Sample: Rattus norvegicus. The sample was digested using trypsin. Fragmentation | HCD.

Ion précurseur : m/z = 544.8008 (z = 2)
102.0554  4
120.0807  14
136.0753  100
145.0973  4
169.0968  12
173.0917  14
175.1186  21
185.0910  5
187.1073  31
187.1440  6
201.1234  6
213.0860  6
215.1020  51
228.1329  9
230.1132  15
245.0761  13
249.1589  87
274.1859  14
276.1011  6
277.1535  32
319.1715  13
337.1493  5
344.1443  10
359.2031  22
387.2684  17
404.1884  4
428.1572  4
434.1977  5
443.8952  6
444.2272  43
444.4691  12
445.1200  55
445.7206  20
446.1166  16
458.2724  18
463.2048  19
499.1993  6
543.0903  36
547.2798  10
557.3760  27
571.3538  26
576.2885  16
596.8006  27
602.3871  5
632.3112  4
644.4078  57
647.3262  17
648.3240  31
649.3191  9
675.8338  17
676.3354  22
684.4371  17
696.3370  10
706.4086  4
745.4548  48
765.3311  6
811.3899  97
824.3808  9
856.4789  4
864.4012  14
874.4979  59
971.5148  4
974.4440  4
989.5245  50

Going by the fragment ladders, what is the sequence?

A neutral mass of 1087.587 Da follows from the precursor at m/z 544.8008 with charge 2+.

y series from the C-terminal end, starting value H2O + H+ (19.018):
y1 175.1186: +156.1008 = R
y2 274.1859: +99.0673 = V
y3 387.2684: +113.0825 = L/I
y5 557.3760: +170.1076 = maybe A + V, or G + L/I; order not shown
y6 644.4078: +87.0318 = S
y7 745.4548: +101.0470 = T
y8 874.4979: +129.0431 = E
y9 989.5245: +115.0266 = D
Delta (MH+ - last y): 99.07 = V

The b-ion series, read from the N-terminus, with a start of 1.007 (one proton):
b2 215.1020: +214.0947 = maybe D + V; order not shown
b3 344.1443: +129.0423 = E

Together the steps give VDETS[170.1076 Da]LVR, with each open stretch written as its mass. Any L could be I.

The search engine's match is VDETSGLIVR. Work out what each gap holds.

170.1076 = GL (calculated 170.106)
Total: 1087.587 Da calculated, 1087.587 Da from the precursor.

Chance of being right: 99%
Labelled peaks: 102.06 is imm(E), 175.12 is y(1), 187.11 is a(2), 215.10 is b(2), 274.19 is y(2), 344.14 is b(3), 387.27 is y(3), 557.38 is y(5), 644.41 is y(6), 745.45 is y(7), 856.48 is y(8)-H2O, 874.50 is y(8), 971.51 is y(9)-H2O, 989.52 is y(9)
Probable co-eluting peptide: YIYTIDGSR/2 at m/z 544.27, with 277.15 is b(2), 319.17 is y(3), 434.20 is y(4), 547.28 is y(5), 811.39 is y(7)